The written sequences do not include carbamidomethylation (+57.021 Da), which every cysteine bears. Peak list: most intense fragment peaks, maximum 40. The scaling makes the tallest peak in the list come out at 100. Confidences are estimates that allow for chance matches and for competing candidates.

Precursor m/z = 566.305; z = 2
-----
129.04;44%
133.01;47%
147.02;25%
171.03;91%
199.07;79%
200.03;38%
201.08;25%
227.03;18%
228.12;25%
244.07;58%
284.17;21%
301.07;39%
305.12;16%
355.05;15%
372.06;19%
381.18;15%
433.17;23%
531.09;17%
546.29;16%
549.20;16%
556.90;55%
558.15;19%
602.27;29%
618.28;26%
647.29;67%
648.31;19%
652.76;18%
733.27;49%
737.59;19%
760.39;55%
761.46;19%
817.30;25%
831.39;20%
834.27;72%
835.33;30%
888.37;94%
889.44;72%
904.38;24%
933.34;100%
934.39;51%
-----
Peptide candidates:
* DQGAITLQASK	near certain
Mods: none; Calculated monoisotopic mass: 1130.5932 Da; Cleavages seen: 8 of 10; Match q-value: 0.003; Protein: Profilin (A0A913XEW5); Position in protein: 97-107; Protein's organism: Exaiptasia diaphana; Observed mass: 1130.595 Da; Stretches of unproven order: D1-Q2, A9-S10
Explained peaks:
-----
129.04;44% "y1-H2O"
133.01;47% "unknown"
147.02;25% "y1"
171.03;91% "unknown"
199.07;79% "unknown"
200.03;38% "unknown"
201.08;25% "unknown"
227.03;18% "b2-NH3"
228.12;25% "unknown"
244.07;58% "b2"
284.17;21% "b3-NH3"
301.07;39% "b3"
305.12;16% "y3"
355.05;15% "b4-NH3"
372.06;19% "b4"
381.18;15% "y7²⁺"
433.17;23% "y4"
531.09;17% "unknown"
546.29;16% "y5"
549.20;16% "unknown"
556.90;55% "prec-H2O²⁺"
558.15;19% "unknown"
602.27;29% "unknown"
618.28;26% "unknown"
647.29;67% "y6"
648.31;19% "y6 iso1"
652.76;18% "unknown"
733.27;49% "unknown"
737.59;19% "unknown"
760.39;55% "y7"
761.46;19% "y7 iso1"
817.30;25% "unknown"
831.39;20% "y8"
834.27;72% "unknown"
835.33;30% "unknown"
888.37;94% "y9"
889.44;72% "unknown"
904.38;24% "unknown"
933.34;100% "unknown"
934.39;51% "unknown"
-----

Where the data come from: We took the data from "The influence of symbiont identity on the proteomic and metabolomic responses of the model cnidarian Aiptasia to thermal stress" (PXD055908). Organism: Exaiptasia diaphana. Conditions of this sample: material: host tissue fraction (symbionts removed). The enzyme used for digestion was trypsin. Fragmentation by HCD; spectra measured on Orbitrap Fusion Lumos. Fragment m/z values are accurate only to about 0.5.